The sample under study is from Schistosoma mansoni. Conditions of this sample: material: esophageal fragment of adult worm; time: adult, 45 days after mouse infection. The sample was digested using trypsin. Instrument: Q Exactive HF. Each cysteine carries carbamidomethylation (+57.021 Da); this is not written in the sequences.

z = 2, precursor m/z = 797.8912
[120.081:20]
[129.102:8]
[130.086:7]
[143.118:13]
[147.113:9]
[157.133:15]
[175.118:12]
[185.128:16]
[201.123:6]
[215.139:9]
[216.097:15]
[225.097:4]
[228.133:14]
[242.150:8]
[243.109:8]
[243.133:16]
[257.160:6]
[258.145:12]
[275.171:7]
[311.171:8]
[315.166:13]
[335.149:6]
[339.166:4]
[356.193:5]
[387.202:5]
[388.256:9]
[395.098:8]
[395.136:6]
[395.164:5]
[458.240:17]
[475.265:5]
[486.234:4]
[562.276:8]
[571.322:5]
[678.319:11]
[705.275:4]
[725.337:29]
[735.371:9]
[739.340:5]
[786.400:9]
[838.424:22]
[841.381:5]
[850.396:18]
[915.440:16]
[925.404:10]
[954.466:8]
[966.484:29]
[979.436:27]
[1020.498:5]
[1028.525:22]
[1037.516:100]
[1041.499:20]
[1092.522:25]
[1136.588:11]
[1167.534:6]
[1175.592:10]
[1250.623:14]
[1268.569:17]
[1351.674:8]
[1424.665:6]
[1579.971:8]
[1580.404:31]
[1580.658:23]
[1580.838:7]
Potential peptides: {"LAGNFLEDM[+15.9949]EAIQK": 0.99}
Formula: C69H111N17O24S; Calculated monoisotopic mass: 1593.7709 Da; Precursor mass error: -1.9 ppm; Explained intensity: 33%; Cleavages seen: 10 of 13; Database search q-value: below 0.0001; Precursor neutral mass: 1593.768 Da; Residues whose order the peaks leave open: L1-A2, M9-A11
Matched peaks: 147.11: y1 +K; 275.17: y2 +Q; 388.26: y3 +I; 735.37: y6 +M[+15.9949]EA; 850.40: y7 +D; 979.44: y8 +E; 1092.52: y9 +L; 185.13: b2 +LA; 242.15: b3 +G; 356.19: b4 +N; 129.10: y1-H2O; 130.09: y1-NH3; 257.16: y2-H2O; 258.15: y2-NH3; 786.40: y7-CH4SO; 915.44: y8-CH4SO; 1028.53: y9-CH4SO; 1175.59: y10-CH4SO; 339.17: b4-NH3; 486.23: b5-NH3; 157.13: a2; 243.11: int(AGN); 120.08: Imm-F